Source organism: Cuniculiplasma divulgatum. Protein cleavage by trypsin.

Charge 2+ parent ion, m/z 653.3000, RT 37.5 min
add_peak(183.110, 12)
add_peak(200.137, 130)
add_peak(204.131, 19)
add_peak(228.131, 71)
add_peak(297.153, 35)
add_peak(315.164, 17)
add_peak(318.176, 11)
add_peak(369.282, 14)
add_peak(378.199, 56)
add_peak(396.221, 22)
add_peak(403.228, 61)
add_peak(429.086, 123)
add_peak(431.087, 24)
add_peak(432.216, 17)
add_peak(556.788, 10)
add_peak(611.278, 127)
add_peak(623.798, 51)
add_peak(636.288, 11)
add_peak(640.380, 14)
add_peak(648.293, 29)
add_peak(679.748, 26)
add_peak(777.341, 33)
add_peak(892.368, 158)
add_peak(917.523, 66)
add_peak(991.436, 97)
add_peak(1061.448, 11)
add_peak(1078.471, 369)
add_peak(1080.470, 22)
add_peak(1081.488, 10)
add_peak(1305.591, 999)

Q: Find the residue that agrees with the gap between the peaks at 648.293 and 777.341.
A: The match is glutamate (E): gap 129.048, residue mass 129.043.

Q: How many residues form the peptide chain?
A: The peptide has 12 residues.

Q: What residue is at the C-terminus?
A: Residue: lysine (K).

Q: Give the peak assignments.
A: 204.131 (y2 +GK) | 318.176 (y3 +N) | 432.216 (y4 +N) | 648.293 (y6 +TD) | 777.341 (y7 +E) | 892.368 (y8 +D) | 991.436 (y9 +V) | 1078.471 (y10 +S) | 228.131 (b2 +NL) | 315.164 (b3 +S) | 1061.448 (y10-NH3) | 297.153 (b3-H2O) | 396.221 (b4-H2O) | 200.137 (a2) | 1305.591 (precursor)

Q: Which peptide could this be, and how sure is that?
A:
* NLSVDETDNNGK (99%)

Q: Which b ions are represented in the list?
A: b2 and b3.

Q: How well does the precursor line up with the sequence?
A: Calculated m/z 653.2995 implies an error of +0.8 ppm.

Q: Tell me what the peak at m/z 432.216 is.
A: The peak at m/z 432.216 is y4: the last 4 residues (NNGK), charge 1+.